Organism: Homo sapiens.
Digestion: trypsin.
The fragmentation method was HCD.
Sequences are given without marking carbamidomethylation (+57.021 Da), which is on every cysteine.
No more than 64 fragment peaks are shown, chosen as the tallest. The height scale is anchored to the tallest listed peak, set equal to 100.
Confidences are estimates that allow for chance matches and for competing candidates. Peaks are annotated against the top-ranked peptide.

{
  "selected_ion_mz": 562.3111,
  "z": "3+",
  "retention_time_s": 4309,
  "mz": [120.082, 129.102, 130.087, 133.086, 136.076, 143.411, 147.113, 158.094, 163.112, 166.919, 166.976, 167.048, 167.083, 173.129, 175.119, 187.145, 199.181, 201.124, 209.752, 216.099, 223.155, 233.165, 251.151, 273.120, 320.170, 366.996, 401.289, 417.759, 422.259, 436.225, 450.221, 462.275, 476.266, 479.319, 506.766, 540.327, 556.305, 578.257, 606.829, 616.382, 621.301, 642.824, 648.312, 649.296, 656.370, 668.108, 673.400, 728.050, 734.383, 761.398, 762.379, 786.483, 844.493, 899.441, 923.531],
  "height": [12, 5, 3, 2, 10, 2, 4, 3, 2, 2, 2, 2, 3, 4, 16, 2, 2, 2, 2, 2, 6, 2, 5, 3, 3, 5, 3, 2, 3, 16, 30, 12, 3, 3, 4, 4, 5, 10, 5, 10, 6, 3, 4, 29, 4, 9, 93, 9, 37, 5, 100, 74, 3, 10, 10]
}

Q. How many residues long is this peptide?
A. Residues: 14.

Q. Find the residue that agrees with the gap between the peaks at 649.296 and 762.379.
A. The spacing of 113.083 matches leucine or isoleucine (L/I), whose residue mass is 113.084.

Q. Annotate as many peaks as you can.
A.
175.119 y1 +R
401.289 y3 +LL
616.382 y5 +SQ
673.400 y6 +G
786.483 y7 +L
923.531 y8 +H
462.275 y8^2
320.170 b2 +RY
578.257 b4 +Q(+0.98)E
649.296 b5 +A
762.379 b6 +L
899.441 b7 +H
450.221 b7^2
506.766 b8^2 +L
642.824 b11^2 +GSQ
158.094 y1-NH3
656.370 y6-NH3
621.301 a5
734.383 a6
556.305 p-H2O^3
216.099 internal SQ
223.155 internal LH-CO
251.151 internal LH
273.120 internal GSQ
136.076 Y immonium

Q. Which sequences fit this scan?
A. {"RYQ(+0.98)EALHLGSQLLR": "99%"}

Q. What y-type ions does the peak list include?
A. y1, y3, y5, y6, y7 and y8.

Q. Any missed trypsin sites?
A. Total missed: 1 (after R1).

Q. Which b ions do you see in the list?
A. b2, b4, b5, b6, b7, b8 and b11.

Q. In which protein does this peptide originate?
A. 26S proteasome non-ATPase regulatory subunit 11 (PSMD11, O00231), residues 142 to 155.